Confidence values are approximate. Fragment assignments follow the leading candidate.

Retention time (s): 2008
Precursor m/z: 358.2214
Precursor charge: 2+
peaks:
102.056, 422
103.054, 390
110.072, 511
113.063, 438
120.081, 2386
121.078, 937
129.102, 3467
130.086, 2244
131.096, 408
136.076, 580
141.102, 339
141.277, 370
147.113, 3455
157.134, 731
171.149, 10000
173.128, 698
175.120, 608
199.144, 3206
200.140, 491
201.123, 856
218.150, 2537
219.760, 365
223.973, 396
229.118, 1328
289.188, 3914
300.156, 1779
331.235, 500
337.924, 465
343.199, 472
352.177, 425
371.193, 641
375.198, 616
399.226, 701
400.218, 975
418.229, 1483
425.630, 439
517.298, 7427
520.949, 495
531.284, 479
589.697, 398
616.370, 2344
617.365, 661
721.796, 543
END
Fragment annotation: a2 at 171.149, y5 at 517.298, y3 at 289.188, y1-H2O at 129.102, y1 at 147.113, b2 at 199.144, y2 at 218.150, y6 at 616.370, y1-NH3 at 130.086, internal VEA at 300.156, y4 at 418.229, internal VE at 229.118, y4-H2O at 400.218, y2-NH3 at 201.123, internal VVEA at 399.226, internal VEAA at 371.193, y2-H2O at 200.140, immonium E at 102.056
Proposed peptide: VVVEAAK
Certainty: confident, 99%
Close rivals: none
Monoisotopic mass: 714.4276 Da | Precursor mass error: +0.9 ppm | Matched intensity: 76% | Cleavages seen: 6 of 6 | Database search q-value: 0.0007 | Source protein: UTP--glucose-1-phosphate uridylyltransferase (LOC112290168, A0A2K1L6A2) | Residues: 449-455 | Species: Physcomitrium patens | Precursor neutral mass: 714.428 Da | Stretches of unproven order: none

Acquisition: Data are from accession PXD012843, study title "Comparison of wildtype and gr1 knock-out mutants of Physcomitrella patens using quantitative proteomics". Sample organism: Physcomitrium patens. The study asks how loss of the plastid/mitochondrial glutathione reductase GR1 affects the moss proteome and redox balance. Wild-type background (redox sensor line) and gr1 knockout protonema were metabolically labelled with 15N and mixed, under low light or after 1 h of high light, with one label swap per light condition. The sample: material: protonema; treatment: high light; time: 1 h; mixed genotypes: wild type background (plastid roGFP2 sensor line) and gr1 knockout. Digestion was done with trypsin. The measurements used Q Exactive as the mass spectrometer and HCD for fragmentation.